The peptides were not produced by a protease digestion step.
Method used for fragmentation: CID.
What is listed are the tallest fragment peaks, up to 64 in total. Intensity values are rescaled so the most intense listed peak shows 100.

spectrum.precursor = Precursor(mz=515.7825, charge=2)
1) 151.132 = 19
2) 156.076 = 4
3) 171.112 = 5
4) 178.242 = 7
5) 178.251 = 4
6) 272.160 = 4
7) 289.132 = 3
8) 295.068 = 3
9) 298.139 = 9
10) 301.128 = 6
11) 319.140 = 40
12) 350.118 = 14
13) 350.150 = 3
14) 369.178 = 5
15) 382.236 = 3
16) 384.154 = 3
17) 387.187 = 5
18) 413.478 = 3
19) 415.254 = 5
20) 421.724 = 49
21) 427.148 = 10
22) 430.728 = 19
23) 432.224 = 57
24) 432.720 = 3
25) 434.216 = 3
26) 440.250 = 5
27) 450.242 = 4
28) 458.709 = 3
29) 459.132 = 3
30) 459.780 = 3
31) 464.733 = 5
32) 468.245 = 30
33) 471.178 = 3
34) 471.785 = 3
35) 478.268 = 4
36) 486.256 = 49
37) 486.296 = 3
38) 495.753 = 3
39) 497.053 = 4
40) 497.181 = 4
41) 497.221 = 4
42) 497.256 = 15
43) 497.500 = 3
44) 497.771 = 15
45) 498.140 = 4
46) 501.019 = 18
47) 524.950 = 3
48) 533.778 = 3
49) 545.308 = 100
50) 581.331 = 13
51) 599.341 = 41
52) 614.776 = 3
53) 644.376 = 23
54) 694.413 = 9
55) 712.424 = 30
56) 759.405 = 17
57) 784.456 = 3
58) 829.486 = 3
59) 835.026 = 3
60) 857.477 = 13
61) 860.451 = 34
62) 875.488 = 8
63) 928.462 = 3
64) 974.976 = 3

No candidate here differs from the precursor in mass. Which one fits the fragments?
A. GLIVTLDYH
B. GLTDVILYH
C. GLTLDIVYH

B.

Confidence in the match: 99%
Peaks accounted for: 545.308 -> y4; 432.224 -> y3; 421.724 -> y7-H2O++; 486.256 -> b5; 599.341 -> b6; 319.140 -> y2; 860.451 -> y7; 712.424 -> b7; 468.245 -> b5-H2O; 644.376 -> y5; 430.728 -> y7++; 759.405 -> y6; 581.331 -> b6-H2O; 857.477 -> b8-H2O; 694.413 -> b7-H2O; 875.488 -> b8; 301.128 -> y2-H2O; 171.112 -> b2; 387.187 -> b4; 369.178 -> b4-H2O; 156.076 -> y1; 272.160 -> b3; 478.268 -> y8-H2O++